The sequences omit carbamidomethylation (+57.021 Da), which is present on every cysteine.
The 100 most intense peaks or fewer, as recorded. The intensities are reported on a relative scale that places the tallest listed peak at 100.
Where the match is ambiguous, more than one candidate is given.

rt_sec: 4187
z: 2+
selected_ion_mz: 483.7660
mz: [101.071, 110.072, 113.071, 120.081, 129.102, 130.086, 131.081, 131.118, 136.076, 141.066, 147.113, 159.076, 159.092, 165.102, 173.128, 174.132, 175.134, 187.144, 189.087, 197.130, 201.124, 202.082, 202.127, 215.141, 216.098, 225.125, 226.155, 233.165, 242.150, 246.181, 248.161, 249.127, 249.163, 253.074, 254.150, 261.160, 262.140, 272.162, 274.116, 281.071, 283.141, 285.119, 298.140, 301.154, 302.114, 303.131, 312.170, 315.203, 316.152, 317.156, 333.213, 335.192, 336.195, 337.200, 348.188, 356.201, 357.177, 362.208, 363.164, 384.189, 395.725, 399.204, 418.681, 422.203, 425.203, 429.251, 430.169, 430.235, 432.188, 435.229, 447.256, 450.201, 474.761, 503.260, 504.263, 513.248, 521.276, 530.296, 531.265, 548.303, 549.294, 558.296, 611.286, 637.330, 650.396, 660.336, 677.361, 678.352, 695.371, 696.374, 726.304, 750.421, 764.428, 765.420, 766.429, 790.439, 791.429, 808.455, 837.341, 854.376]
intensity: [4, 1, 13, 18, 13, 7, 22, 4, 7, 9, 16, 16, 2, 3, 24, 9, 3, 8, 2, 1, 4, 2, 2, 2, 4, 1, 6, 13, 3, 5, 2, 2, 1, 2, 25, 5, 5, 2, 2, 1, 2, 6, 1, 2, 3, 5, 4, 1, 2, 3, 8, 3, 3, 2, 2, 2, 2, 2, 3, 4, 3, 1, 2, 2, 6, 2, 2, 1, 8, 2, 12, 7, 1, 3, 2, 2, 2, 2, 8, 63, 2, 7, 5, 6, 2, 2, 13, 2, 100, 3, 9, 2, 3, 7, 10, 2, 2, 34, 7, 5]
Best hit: GTLFTNSVK
Assignment confidence: confident, 99%
Mods: none
Molecular formula: C43H71N11O14
Backbone bonds with an ion: 7 of 8
Organism: Saccharomyces cerevisiae
Measured neutral mass: 965.517 Da
Peak annotations: y6 at 695.37; y5 at 548.30; y7 at 808.46; b3-H2O at 254.15; a2 at 131.08; imm. F at 120.08; y1 at 147.11; b2 at 159.08; int LF-CO at 233.17; y6-H2O at 677.36; y1-H2O at 129.10; y4 at 447.26; b2-H2O at 141.07; y3 at 333.21; y1-NH3 at 130.09; int FTNS at 450.20; int TNS-H2O at 285.12; int LF at 261.16; y2 at 246.18; int TNS at 303.13; int TN at 216.10; y6 isotope at 696.37; y7-H2O++ at 395.73; int FTN at 363.16; y6++ at 348.19; y7-H2O at 790.44; b3 at 272.16; y7-NH3 at 791.43; y5-H2O at 530.30; int TLF at 362.21; int NS at 202.08; y3-H2O at 315.20; parent-H2O++ at 474.76

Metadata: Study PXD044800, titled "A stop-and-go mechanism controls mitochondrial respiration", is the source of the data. This sample is of Saccharomyces cerevisiae origin. Recorded for this sample: material: mitochondria. The protease used was trypsin. Instrument: Orbitrap Exploris 480.